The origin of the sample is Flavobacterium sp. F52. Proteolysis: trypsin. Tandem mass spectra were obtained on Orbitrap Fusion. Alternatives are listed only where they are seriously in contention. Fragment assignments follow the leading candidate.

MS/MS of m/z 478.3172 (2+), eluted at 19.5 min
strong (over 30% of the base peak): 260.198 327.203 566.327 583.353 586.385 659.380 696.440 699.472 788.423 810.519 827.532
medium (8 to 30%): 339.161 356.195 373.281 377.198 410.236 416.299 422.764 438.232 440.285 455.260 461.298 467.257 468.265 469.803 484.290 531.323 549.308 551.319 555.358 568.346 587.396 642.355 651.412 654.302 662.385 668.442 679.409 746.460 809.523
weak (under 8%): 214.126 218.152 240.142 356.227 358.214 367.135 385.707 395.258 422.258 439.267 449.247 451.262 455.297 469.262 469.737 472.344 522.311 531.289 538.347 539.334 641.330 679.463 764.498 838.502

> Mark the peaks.
260.198 = y_2 | 327.203 = int LNV | 356.195 = int QLN | 373.281 = y_3 | 440.285 = int LNVL | 455.260 = int QLNV | 467.257 = b_4-NH3 | 469.803 = parent-NH3++ | 472.344 = y_4 | 484.290 = b_4 | 555.358 = a_5 | 566.327 = b_5-NH3 | 583.353 = b_5 | 586.385 = y_5 | 668.442 = a_6 | 679.409 = b_6-NH3 | 696.440 = b_6 | 699.472 = y_6 | 809.523 = b_7 | 810.519 = y_7-NH3 | 827.532 = y_7

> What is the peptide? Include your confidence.
KQLNVLLK
Estimated confidence: 99%
Competing matches: n/a